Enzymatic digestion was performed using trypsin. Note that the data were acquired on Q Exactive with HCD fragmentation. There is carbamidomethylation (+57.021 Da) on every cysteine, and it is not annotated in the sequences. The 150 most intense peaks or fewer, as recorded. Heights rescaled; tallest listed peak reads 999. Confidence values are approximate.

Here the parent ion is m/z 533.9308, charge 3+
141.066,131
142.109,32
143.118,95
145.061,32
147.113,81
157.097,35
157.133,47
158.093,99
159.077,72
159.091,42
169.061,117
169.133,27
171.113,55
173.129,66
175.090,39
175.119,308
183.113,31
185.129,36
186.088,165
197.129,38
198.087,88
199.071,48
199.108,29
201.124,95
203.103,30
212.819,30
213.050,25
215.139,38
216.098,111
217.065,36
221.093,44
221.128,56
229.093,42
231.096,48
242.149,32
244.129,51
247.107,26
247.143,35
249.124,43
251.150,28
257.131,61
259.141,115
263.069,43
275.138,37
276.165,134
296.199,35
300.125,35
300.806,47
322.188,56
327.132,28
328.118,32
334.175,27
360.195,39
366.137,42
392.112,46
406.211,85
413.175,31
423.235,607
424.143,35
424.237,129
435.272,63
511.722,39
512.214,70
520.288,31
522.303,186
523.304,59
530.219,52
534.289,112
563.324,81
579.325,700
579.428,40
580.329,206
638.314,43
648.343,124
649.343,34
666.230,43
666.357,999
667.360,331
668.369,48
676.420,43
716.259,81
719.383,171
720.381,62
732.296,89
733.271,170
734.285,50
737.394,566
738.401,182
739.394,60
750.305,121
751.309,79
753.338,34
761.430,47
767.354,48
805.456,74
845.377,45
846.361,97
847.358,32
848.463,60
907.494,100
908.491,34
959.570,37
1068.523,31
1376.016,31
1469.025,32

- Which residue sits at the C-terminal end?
  Arginine, i.e. R.

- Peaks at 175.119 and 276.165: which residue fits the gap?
  The peaks are 101.046 apart, matching threonine (T) with residue mass 101.048.

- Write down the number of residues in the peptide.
  The peptide has 15 residues.

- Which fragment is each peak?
  141.07 is AS-H2O internal, 143.12 is GL-CO internal, 145.06 is SG internal, 157.10 is GV internal, 157.13 is LA-CO internal, 158.09 is a2, 159.08 is AS internal, 169.06 is b2-NH3, 171.11 is GL internal, 175.12 is y1, 185.13 is LA internal, 186.09 is b2, 198.09 is NT-H2O internal, 203.10 is TE-CO internal, 216.10 is NT internal, 221.09 is YG internal, 221.13 is FT-CO internal, 229.09 is NN internal, 231.10 is TE internal, 242.15 is GLA internal, 244.13 is SGV internal, 247.14 is VF internal, 249.12 is FT internal, 259.14 is y2-NH3, 276.17 is y2, 334.18 is YGL internal, 360.20 is y7-H2O++, 406.21 is y3-NH3, 423.24 is y3, 424.24 is y3 isotope, 512.21 is b5-H2O, 522.30 is y4, 523.30 is y4 isotope, 530.22 is b5, 579.33 is y5, 580.33 is y5 isotope, 648.34 is y6-H2O, 649.34 is y6-H2O isotope, 666.36 is y6, 667.36 is y6 isotope, 668.37 is y6 2nd isotope, 719.38 is y7-H2O, 720.38 is y7-H2O isotope, 732.30 is b7-H2O, 737.39 is y7, 738.40 is y7 isotope, 750.31 is b7, 751.31 is b7 isotope, 845.38 is b8-H2O, 846.36 is b8-NH3, 847.36 is b8-NH3 isotope, 907.49 is y9, 908.49 is y9 isotope

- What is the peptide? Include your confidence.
  ANNTEYGLASGVFTR - 99%

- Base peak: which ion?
  m/z 666.357 corresponds to y6, i.e. the last 6 residues (SGVFTR), charge 1+.

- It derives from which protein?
  10-formyltetrahydrofolate dehydrogenase (Aldh1l2, A0A8I5ZRH3), residues 848 to 862.

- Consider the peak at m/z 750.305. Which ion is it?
  The peak at m/z 750.305 is assigned to b7, which represents the first 7 residues (ANNTEYG), charge 1+.